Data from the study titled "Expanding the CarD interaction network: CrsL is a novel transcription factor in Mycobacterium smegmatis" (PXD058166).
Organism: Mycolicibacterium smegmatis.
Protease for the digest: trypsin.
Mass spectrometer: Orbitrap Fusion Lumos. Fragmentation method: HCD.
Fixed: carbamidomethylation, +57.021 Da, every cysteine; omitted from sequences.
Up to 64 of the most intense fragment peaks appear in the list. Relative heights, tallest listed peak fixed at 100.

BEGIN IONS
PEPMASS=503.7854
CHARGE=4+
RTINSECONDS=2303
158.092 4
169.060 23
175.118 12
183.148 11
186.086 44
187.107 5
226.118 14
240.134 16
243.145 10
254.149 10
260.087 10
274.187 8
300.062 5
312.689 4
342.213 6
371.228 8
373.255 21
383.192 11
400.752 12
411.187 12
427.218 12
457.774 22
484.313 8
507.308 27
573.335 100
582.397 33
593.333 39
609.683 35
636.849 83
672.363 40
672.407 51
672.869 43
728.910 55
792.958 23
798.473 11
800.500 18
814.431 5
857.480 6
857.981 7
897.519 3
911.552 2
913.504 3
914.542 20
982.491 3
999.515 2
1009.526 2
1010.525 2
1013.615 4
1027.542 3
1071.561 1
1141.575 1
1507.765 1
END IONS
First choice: ANLEKLASGDVNKVAEVVR (99%)
PTMs: none | Molecular formula: C86H150N26O29 | Calculated mass: 2011.1062 Da | Matched intensity: 83% | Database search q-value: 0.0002 | From protein: RNA polymerase-binding transcription factor CarD (carD, A0R561) | Neutral mass: 2011.112 Da
Assignments:
- y5, 573.335
- y12^2+, 636.849
- y14^2+, 728.910
- y6, 672.407
- b2, 186.086
- y13^2+ 13C, 672.869
- y13^2+, 672.363
- y11^2+, 593.333
- y17^3+, 609.683
- y9^2+, 507.308
- y15^2+, 792.958
- b2-NH3, 169.060
- y8^2+, 457.774
- y3, 373.255
- y8, 914.542
- y7, 800.500
- y1, 175.118
- b4-NH3, 411.187
- y7^2+, 400.752
- internal SGD, 260.087
- internal NK, 243.145
- y2, 274.187
- internal LEK, 371.228
- internal LEKL, 484.313
- y16^2+ 13C, 857.981
- internal VNK, 342.213
- y16^2+, 857.480
- y9, 1013.615
- a2, 158.092
- b10-NH3, 982.491
- y8-NH3, 897.519
- b10, 999.515